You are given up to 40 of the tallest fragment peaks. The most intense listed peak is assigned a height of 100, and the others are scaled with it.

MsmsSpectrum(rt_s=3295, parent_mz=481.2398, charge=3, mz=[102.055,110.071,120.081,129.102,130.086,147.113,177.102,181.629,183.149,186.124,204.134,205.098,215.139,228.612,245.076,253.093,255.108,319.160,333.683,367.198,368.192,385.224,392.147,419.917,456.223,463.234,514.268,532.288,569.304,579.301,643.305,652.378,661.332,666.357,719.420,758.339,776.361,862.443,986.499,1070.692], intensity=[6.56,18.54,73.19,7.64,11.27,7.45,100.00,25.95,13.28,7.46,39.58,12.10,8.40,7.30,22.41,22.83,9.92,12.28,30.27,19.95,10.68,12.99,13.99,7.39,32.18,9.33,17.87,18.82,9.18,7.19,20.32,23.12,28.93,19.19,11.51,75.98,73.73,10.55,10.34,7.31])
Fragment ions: 147.113 -> y1 | 204.134 -> y2 | 319.160 -> y3 | 456.223 -> y4 | 228.612 -> y4++ | 569.304 -> y5 | 666.357 -> y6 | 333.683 -> y6++ | 385.224 -> b3 | 532.288 -> b4 | 661.332 -> b5 | 776.361 -> b6 | 986.499 -> b8 | 129.102 -> y1-H2O | 130.086 -> y1-NH3 | 186.124 -> y2-H2O | 255.108 -> b2-NH3 | 368.192 -> b3-NH3 | 514.268 -> b4-H2O | 758.339 -> b6-H2O | 245.076 -> ED internal | 253.093 -> HD internal | 392.147 -> FED internal | 463.234 -> DPLH internal | 102.055 -> imm(E) | 110.071 -> imm(H) | 120.081 -> imm(F)
Possible peptides:
1. DRLFEDPLHDGK - confident, 99%
Mods: none
Elemental formula: C63H96N18O21
Calculated mass: 1440.6997 Da
Error: -1.5 ppm
Intensity explained: 70%
Bond coverage: 9 of 11

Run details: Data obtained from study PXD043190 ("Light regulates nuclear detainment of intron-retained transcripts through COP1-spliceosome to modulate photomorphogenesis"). The sample was sourced from Arabidopsis thaliana. Recorded for this sample: genotype: DCS1 overexpression (YFP tag); treatment: immunoprecipitation bait DCS1 (YFP tag). Digest: trypsin. The spectra come from Orbitrap Fusion, and fragmentation was by HCD.